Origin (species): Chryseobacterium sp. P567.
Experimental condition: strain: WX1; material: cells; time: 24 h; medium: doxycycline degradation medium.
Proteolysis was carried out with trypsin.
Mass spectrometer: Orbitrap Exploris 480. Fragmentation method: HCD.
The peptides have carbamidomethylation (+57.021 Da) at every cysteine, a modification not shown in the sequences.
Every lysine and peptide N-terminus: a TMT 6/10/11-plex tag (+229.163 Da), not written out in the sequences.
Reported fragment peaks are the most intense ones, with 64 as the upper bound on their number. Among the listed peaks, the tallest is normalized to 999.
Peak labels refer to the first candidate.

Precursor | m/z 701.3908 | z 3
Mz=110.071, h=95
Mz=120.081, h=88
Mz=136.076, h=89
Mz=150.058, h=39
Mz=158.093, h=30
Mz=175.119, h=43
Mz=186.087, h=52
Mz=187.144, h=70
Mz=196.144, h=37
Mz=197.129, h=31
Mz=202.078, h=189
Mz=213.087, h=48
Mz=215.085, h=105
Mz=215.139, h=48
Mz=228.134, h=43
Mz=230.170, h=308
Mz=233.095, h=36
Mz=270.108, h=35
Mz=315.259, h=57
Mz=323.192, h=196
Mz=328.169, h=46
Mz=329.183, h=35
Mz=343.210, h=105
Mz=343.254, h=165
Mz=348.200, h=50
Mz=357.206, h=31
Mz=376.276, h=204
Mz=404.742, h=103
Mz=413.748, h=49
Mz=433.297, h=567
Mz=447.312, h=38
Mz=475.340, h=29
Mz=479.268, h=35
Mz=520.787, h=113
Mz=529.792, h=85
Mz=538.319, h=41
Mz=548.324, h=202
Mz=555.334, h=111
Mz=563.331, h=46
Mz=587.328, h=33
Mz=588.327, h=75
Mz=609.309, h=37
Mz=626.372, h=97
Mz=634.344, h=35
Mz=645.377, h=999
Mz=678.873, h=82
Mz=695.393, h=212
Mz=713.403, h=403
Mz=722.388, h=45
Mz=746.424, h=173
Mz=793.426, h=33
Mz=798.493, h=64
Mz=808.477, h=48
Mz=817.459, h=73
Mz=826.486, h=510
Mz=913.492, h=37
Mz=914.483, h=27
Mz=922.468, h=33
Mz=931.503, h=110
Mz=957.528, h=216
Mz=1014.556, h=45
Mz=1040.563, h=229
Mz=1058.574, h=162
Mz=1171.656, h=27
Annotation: {"y1 +K": 376.276, "y2 +G": 433.297, "y3 +D": 548.324, "y4 +P": 645.377, "y4^2": 323.192, "y5 +T": 746.424, "y6 +A": 817.459, "y7 +N": 931.503, "b1 +L": 343.254, "b3 +PD": 555.334, "b4 +A": 626.372, "b5 +S": 713.403, "b6 +L": 826.486, "b7 +M": 957.528, "b8 +T": 1058.574, "b9 +I": 1171.656, "y7-H2O": 913.492, "y7-NH3": 914.483, "b6-H2O": 808.477, "b8-H2O": 1040.563, "a1": 315.259, "a6": 798.493, "internal NA-CO": 158.093, "internal NA": 186.087, "internal TI-CO": 187.144, "internal TI-H2O": 197.129, "internal PD": 213.087, "internal MT-H2O": 215.085, "internal TI": 215.139, "internal IN": 228.134, "internal MT": 233.095, "internal PDG": 270.108, "internal TIN": 329.183, "whole tag": 230.170}
What it could be:
- LPDASLMTINATPDGK (prob. 0.99)
Mods: only the fixed ones
Precursor error: +0.5 ppm
Bonds covered: 14 of 15
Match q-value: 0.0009